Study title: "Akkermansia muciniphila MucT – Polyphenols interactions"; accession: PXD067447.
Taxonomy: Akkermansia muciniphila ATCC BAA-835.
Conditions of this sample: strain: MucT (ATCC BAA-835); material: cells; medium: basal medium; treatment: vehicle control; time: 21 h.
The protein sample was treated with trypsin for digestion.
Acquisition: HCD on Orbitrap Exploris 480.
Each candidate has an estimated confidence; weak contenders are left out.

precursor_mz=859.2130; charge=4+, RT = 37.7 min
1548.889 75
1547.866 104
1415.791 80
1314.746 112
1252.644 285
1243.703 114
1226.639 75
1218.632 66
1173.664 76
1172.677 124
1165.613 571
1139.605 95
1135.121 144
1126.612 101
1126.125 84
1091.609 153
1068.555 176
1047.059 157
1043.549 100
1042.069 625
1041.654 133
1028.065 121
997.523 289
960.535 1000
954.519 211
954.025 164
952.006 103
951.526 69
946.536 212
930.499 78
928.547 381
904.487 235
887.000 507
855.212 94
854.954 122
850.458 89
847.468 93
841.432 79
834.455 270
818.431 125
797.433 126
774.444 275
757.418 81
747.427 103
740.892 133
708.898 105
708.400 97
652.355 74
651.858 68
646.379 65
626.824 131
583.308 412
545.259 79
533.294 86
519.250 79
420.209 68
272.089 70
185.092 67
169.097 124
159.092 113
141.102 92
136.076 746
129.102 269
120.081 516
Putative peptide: TGKWHLVNRLQTLPAGFYVSPAYSTLLEGSK (90%)
Calculated monoisotopic mass: 3432.8194 Da | Error: +1.0 ppm | Cleavages seen: 14 of 30 | Protein's organism: Akkermansia muciniphila | Residues the ladder does not order: T1-L6, V7-L13, P14-G16, E28-K31
Assigned peaks: 420.209 y4 | 533.294 y5 | 646.379 y6 | 747.427 y7 | 834.455 y8 | 997.523 y9 | 1068.555 y10 | 1165.613 y11 | 583.308 y11²⁺ | 1252.644 y12 | 626.824 y12²⁺ | 904.487 y25³⁺ | 774.444 b13²⁺ | 887.000 b16²⁺ | 960.535 b17²⁺ | 1042.069 b18²⁺ | 1091.609 b19²⁺ | 1135.121 b20²⁺ | 129.102 y1-H2O | 708.898 b12-H2O²⁺ | 951.526 b17-H2O²⁺ | 1126.612 b20-NH3²⁺ | 854.954 parent-NH3⁴⁺ | 141.102 internal PA-CO | 169.097 internal PA | 185.092 internal SP | 120.081 immonium F | 136.076 immonium Y | 159.092 immonium W | 855.212 parent-NH3⁴⁺ M+1
Further peaks fit a co-eluting peptide: DSSIAAMLPVLKDASAK [z=2] - 545.259 b6 | 928.547 y9 | 1172.677 y11 | 1243.703 y12 | 1314.746 y13